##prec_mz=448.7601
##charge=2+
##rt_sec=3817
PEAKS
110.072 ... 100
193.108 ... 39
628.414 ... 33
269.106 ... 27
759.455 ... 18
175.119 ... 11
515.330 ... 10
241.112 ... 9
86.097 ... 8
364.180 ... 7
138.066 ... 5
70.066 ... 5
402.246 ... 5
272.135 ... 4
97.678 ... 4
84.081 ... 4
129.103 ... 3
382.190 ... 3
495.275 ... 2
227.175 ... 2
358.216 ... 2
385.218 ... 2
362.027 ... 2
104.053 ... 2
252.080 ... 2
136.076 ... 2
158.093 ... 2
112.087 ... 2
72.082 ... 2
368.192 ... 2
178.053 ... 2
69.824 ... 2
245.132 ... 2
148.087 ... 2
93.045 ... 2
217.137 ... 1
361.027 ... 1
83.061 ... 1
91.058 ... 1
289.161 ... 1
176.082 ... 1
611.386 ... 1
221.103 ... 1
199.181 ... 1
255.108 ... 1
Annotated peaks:
175.12 y1
289.16 y2
402.25 y3
515.33 y4
628.41 y5
759.46 y6
269.11 b2
382.19 b3
495.28 b4
158.09 y1-NH3
272.14 y2-NH3
385.22 y3-NH3
611.39 y5-NH3
364.18 b3-H2O
241.11 a2
199.18 internal LL-CO
217.14 internal ML-CO
227.18 internal LL
245.13 internal ML
358.22 internal MLL
86.10 L/I immonium
104.05 M immonium
110.07 H immonium
112.09 R-NH3 immonium
Putative IDs:
- HMLLLNR (0.99)
PTMs: none; Monoisotopic mass: 895.5062 Da; Precursor mass error: -0.6 ppm; Matched intensity: 76%; Cleavages seen: 6 of 6; Protein: Uncharacterized protein (LtaPh_3634700, A0A640KUV3); Location: 16-22; Species: Leishmania tarentolae; Measured neutral mass: 895.506 Da

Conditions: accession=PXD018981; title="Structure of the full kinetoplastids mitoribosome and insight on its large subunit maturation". The study covers Leishmania tarentolae and Trypanosoma cruzi cruzi. The protein sample was treated with trypsin for digestion. MS instrument: Q Exactive | fragmentation: HCD.